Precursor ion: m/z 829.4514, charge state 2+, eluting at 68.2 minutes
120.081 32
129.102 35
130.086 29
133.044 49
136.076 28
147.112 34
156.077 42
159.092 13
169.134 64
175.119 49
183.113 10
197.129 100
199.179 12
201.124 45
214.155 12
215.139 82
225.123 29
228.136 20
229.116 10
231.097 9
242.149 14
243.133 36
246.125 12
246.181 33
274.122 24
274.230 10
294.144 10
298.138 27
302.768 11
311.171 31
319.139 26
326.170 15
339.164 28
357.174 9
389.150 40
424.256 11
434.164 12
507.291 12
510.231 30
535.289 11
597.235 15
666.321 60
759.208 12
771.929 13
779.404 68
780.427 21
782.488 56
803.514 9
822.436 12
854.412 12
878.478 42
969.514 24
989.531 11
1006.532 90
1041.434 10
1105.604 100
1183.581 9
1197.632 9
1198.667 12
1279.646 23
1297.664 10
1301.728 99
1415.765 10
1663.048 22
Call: EINPVVQVLGVGYDR [firm]
PTMs: none | Calculated monoisotopic mass: 1656.8835 Da | Mass error: +2.8 ppm | Intensity explained: 55% | Bonds covered: 9 of 14 | Order taken from the database: E1-I2, P4-V5, G10-V11, G12-D14
Labelled peaks: 1105.60 y10, 197.13 int PV, 1301.73 y12, 1006.53 y9, 215.14 a2, 779.40 y7, 169.13 int PV-28, 666.32 y6, 175.12 y1, 878.48 y8, 243.13 b2, 311.17 int NPV, 510.23 y4, 225.12 b2-18, 339.16 b3-18, 136.08 Imm-Y, 780.43 b7, 228.14 int IN, 535.29 b5-18, 424.26 int INPV, 1415.77 y13, 357.17 b3

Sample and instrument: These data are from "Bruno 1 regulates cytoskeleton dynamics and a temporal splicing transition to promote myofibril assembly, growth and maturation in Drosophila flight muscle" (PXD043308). The sample originates from Drosophila melanogaster. Sample conditions: material: flight muscle. Digestion was done with trypsin. Which instrument and fragmentation? Q Exactive HF and HCD.